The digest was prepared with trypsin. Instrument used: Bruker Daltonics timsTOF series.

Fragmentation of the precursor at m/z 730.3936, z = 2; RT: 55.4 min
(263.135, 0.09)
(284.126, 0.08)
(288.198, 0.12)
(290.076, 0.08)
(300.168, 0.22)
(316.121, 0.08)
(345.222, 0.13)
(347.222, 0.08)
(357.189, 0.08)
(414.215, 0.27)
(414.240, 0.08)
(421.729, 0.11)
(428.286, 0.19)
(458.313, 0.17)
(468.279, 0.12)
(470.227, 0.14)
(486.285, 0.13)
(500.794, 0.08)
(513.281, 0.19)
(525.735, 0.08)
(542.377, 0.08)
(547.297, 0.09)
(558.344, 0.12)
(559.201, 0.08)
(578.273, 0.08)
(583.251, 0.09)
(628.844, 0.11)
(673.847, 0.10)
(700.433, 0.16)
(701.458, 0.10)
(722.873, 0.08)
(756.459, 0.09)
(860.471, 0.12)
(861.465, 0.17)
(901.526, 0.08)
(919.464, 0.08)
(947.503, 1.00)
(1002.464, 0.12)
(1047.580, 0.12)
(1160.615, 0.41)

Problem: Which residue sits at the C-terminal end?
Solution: R (arginine).

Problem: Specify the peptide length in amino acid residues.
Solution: Peptide length = 12 residues.

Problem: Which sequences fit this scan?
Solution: LWNVSC(+57.02)ELLGIR (prob. 0.99)

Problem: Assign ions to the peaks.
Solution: 288.198 -> y2; 300.168 -> b2; 345.222 -> y3; 414.215 -> b3; 421.729 -> y7-H2O++; 458.313 -> y4; 513.281 -> b4; 673.847 -> y11++; 700.433 -> y6; 860.471 -> y7; 947.503 -> y8; 1002.464 -> b8; 1160.615 -> y10

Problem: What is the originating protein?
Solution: Retinol dehydrogenase 12 (RDH12, Q96NR8, Homo sapiens), residues 303 to 314.

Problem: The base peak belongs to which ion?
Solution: The peak at m/z 947.503 comes from y8, that is, the last 8 residues (SCELLGIR), charge 1+.